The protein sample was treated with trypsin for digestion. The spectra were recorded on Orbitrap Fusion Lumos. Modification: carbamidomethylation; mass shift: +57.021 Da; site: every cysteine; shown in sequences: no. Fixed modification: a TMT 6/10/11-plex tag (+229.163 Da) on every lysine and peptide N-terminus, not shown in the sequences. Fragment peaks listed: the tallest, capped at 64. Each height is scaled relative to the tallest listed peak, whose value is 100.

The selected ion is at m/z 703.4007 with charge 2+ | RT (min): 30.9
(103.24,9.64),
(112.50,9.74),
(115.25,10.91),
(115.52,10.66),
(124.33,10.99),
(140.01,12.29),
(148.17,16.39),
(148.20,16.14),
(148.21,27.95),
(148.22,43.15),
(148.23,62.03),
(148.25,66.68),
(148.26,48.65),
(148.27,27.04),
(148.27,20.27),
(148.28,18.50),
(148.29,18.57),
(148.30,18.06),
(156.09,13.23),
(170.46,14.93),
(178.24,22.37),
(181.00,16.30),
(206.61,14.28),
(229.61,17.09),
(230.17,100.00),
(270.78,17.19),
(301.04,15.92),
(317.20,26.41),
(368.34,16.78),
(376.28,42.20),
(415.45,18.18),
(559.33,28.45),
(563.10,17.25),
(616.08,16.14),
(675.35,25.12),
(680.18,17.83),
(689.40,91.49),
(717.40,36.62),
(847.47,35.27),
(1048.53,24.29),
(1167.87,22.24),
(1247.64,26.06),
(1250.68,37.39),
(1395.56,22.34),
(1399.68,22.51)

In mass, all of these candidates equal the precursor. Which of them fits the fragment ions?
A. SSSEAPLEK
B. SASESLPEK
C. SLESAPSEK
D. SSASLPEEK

C
The number of matched b and y ions is 2 for A, 2 for B, 6 for C and 2 for D.

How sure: 95%
Peaks accounted for:
ion	m/z
tag ion	230.17
b1	317.20
y1	376.28
b3	559.33
y4	689.40
b5	717.40
y6	847.47